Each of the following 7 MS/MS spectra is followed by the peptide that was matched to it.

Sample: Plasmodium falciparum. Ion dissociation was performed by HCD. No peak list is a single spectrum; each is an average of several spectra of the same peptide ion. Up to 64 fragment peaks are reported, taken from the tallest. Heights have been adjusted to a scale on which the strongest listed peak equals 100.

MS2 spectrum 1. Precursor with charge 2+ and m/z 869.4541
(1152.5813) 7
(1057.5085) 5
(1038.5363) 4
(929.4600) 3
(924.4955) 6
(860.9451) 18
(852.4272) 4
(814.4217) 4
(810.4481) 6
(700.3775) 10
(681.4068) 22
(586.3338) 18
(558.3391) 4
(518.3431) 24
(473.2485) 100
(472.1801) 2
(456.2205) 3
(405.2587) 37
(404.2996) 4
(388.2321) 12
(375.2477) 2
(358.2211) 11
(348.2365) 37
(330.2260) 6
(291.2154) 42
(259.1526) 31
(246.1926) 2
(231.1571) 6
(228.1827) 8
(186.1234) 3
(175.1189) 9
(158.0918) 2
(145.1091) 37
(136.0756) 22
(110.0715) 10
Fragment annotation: 136.0756 is Imm-Y, 145.1091 is cleaved tag, 231.1571 is a1, 259.1526 is b1, 291.2154 is y1, 330.2260 is a2, 358.2211 is b2, 388.2321 is y2-NH3, 405.2587 is y2, 456.2205 is b3-NH3, 472.1801 is int NNNE, 473.2485 is b3, 518.3431 is y3, 558.3391 is a4, 586.3338 is b4, 681.4068 is y4, 700.3775 is b5, 810.4481 is y5, 814.4217 is b6, 860.9451 is precursor-NH3++, 924.4955 is y6, 1038.5363 is y7, 1057.5085 is b8, 1152.5813 is y8
Best candidate: [+144.1021]-NVDINNNEYLNK[+144.1021]
Match confidence: near certain, 99%
Elemental formula: C69[13C]6H120N20[15N]2O25

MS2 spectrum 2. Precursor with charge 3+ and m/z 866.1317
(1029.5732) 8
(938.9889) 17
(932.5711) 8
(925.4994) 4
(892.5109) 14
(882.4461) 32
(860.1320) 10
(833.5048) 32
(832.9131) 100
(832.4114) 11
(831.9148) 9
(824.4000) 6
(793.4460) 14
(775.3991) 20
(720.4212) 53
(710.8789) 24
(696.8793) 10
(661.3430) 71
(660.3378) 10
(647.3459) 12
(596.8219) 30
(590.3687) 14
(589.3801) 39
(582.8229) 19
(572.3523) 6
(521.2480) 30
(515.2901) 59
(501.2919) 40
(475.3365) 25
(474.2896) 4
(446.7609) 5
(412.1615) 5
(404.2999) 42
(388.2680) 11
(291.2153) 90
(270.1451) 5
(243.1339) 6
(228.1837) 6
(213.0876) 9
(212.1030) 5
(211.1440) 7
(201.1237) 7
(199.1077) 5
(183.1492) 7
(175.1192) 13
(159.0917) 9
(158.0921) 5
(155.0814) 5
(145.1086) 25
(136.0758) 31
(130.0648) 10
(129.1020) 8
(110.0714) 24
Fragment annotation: 110.0714 is Imm-H, 136.0758 is Imm-Y, 145.1086 is cleaved tag, 291.2153 is y1, 404.2999 is y2, 446.7609 is b5++, 475.3365 is y3, 515.2901 is b6++, 521.2480 is b3, 572.3523 is y4-NH3, 589.3801 is y4, 596.8219 is b7++, 661.3430 is b8++, 710.8789 is b9++, 720.4212 is y5, 775.3991 is b10++, 793.4460 is b4, 824.4000 is b11-NH3++, 832.9131 is b11++, 833.5048 is y6, 860.1320 is precursor-H2O+++, 882.4461 is b12++, 892.5109 is b5, 932.5711 is y7, 938.9889 is b13++, 1029.5732 is b6
Best candidate: [+144.1021]-NFDK[+144.1021]VHYEVEDVIMNALK[+144.1021]
Match confidence: near certain, 99%
Elemental formula: C109[13C]9H186N27[15N]3O33S; Species: Plasmodium falciparum

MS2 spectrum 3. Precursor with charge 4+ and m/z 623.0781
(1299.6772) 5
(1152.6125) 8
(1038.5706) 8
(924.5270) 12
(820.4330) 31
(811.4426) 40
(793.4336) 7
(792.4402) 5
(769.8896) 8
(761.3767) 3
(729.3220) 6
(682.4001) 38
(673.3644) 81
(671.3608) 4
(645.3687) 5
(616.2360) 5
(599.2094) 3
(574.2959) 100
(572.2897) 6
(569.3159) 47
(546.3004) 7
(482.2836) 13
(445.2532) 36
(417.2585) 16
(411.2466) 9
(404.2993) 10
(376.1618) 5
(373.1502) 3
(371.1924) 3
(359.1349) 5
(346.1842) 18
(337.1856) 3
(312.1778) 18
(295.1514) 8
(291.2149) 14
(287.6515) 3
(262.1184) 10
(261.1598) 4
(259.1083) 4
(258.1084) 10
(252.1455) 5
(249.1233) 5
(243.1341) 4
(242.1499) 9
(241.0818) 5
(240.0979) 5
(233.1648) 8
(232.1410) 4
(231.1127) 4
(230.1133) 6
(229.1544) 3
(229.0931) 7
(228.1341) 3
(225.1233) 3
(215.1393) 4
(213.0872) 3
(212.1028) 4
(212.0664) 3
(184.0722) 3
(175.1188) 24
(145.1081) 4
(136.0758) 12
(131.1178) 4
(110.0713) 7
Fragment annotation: 110.0713 is Imm-H, 145.1081 is cleaved tag, 175.1188 is y1, 215.1393 is int LE-CO, 225.1233 is int LE-H2O, 228.1341 is int NL, 229.0931 is int NN, 230.1133 is int QE-CO, 232.1410 is b1, 233.1648 is int FL-CO, 240.0979 is int QE-H2O, 242.1499 is int LQ, 243.1341 is int LE, 258.1084 is int QE, 259.1083 is int QE isotope, 261.1598 is int FL, 262.1184 is int FN, 295.1514 is y2-NH3, 312.1778 is y2, 346.1842 is b2, 371.1924 is int LQE, 376.1618 is int FNN, 411.2466 is y3, 417.2585 is a3, 445.2532 is b3, 482.2836 is y4, 546.3004 is a4, 569.3159 is y5, 574.2959 is b4, 645.3687 is a5, 673.3644 is b5, 682.4001 is y6, 769.8896 is y13-H2O++, 792.4402 is a6, 793.4336 is y7-H2O, 811.4426 is y7, 820.4330 is b6, 924.5270 is y8, 1038.5706 is y9, 1152.6125 is y10, 1299.6772 is y11
Best candidate: [+144.1021]-SNVEVFLQEFNNLEISAVHR
Match confidence: near certain, 99%
Elemental formula: C108[13C]3H173N30[15N]O34; Species: Plasmodium falciparum

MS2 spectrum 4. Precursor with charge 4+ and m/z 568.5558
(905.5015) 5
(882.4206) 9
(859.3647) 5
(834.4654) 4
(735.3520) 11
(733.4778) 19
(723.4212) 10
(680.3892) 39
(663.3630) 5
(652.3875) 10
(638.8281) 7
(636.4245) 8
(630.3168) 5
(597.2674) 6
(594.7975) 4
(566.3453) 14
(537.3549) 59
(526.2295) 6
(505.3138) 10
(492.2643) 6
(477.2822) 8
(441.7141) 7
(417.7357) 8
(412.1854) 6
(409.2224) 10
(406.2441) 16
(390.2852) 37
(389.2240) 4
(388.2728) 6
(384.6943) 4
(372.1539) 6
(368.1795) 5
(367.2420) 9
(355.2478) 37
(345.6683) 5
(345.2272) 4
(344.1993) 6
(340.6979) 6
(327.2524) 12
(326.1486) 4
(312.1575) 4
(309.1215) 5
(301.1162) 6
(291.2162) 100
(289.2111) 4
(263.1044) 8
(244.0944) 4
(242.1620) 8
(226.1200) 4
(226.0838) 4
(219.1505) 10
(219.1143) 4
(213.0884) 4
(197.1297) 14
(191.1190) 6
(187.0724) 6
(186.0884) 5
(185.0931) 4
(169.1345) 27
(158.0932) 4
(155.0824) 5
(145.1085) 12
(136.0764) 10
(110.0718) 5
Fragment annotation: 145.1085 is cleaved tag, 155.0824 is int PG, 158.0932 is int NA-CO, 169.1345 is int PV-CO, 185.0931 is int DP-CO, 186.0884 is int NA, 187.0724 is int GE, 191.1190 is int AF-CO, 197.1297 is int PV, 213.0884 is int DP, 219.1143 is int AF, 226.0838 is int EN-H2O, 226.1200 is int PGA, 242.1620 is b1, 244.0944 is int EN, 263.1044 is int FD, 291.2162 is y1, 301.1162 is int GEN, 312.1575 is int DPV, 326.1486 is int PNN, 327.2524 is a2, 344.1993 is int PVF, 355.2478 is b2, 367.2420 is y5++, 372.1539 is int AGEN, 390.2852 is y2, 412.1854 is int PGAGE, 526.2295 is int PGAGEN, 537.3549 is y3, 566.3453 is b4, 636.4245 is y4, 652.3875 is a5, 663.3630 is b5-NH3, 680.3892 is b5, 733.4778 is y5, 834.4654 is b7, 905.5015 is b8
Best candidate: [+144.1021]-PIPNNPGAGENAFDPVFVK[+144.1021]
Match confidence: near certain, 99%
Elemental formula: C99[13C]6H159N25[15N]2O29

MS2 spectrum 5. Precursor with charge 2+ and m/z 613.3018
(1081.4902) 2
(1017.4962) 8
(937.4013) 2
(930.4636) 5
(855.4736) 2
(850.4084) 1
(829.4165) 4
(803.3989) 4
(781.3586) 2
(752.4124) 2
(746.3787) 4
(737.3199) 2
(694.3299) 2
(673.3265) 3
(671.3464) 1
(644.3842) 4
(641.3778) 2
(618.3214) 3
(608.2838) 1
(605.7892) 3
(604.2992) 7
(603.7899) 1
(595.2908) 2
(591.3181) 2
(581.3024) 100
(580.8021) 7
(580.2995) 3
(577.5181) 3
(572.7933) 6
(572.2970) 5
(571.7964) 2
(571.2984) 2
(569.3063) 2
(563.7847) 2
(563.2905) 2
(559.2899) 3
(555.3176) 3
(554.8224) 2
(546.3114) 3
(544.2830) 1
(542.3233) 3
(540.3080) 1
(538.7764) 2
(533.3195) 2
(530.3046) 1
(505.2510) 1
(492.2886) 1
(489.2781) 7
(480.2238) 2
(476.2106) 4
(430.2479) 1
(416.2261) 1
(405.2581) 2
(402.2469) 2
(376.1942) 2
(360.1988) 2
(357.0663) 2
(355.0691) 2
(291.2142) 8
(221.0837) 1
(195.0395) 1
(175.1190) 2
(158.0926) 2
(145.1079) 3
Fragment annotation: 145.1079 is cleaved tag, 158.0926 is y1-NH3, 175.1190 is y1, 376.1942 is y3, 416.2261 is b3-CH4SO, 480.2238 is b3, 489.2781 is y4, 544.2830 is b4-CH4SO, 581.3024 is precursor-CH4SO++, 604.2992 is precursor-H2O++, 608.2838 is b4, 618.3214 is y5, 673.3265 is b5-CH4SO, 737.3199 is b5, 746.3787 is y6, 829.4165 is y7-CH4SO, 850.4084 is b6, 930.4636 is y8-CH4SO
Best candidate: [+144.1021]-STM[+15.9949]QELNSR
Match confidence: very likely, 90%
Elemental formula: C45[13C]3H84N15[15N]O19S

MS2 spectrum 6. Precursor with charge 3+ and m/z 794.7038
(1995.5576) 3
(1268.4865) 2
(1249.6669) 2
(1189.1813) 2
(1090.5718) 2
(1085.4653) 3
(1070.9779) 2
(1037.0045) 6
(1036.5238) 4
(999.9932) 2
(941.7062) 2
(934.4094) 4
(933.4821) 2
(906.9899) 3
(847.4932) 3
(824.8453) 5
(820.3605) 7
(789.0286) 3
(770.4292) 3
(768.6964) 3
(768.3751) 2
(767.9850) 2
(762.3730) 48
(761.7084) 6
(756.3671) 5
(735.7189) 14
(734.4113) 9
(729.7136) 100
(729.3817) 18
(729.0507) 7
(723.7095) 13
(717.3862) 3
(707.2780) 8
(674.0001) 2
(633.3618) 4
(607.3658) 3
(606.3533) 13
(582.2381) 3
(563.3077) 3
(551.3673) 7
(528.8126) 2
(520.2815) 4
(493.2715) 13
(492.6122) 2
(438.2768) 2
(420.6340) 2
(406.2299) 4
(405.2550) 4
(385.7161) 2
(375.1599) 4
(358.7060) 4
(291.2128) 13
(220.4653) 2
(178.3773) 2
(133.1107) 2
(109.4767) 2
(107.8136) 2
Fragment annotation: 291.2128 is y1, 358.7060 is y5-H2O++, 406.2299 is y2, 493.2715 is y3, 606.3533 is y4, 607.3658 is y4 isotope, 707.2780 is b5, 717.3862 is y5-NH3, 734.4113 is y5, 756.3671 is b6-CH4SO, 789.0286 is precursor-NH3+++, 820.3605 is b6, 847.4932 is y6, 934.4094 is b7, 1090.5718 is y8
Best candidate: [+144.1021]-NEM[+15.9949]GDINNDEENLQISDK[+144.1021]
Match confidence: near certain, 99%
Elemental formula: C90[13C]6H156N26[15N]2O40S

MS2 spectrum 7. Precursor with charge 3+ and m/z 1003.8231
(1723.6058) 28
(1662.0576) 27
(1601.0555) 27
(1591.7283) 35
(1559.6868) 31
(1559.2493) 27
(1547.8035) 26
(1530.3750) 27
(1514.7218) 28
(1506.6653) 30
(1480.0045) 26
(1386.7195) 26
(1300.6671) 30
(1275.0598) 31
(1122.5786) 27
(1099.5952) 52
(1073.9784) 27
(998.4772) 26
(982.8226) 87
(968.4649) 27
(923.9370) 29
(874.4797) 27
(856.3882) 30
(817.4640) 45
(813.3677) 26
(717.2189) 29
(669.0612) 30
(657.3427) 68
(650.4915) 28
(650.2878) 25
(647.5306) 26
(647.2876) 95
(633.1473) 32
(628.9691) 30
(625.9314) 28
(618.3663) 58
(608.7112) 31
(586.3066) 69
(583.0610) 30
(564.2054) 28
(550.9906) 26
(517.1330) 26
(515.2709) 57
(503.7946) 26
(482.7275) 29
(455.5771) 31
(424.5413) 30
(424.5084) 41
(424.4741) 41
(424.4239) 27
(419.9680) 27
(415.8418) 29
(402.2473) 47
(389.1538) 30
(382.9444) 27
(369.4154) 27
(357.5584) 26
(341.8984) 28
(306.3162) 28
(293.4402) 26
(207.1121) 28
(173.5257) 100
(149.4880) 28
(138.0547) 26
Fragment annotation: 402.2473 is y2-NH3, 515.2709 is b3, 586.3066 is b4, 618.3663 is y4, 657.3427 is b5, 817.4640 is y6, 856.3882 is b14++, 874.4797 is y7, 968.4649 is y16-NH3++, 1099.5952 is y9
Best candidate: [+144.1021]-QQNAASQANQM[+15.9949]NHQAQPQGAQAQQK[+144.1021]
Match confidence: very likely, 90%
Elemental formula: C115[13C]6H197N43[15N]2O43S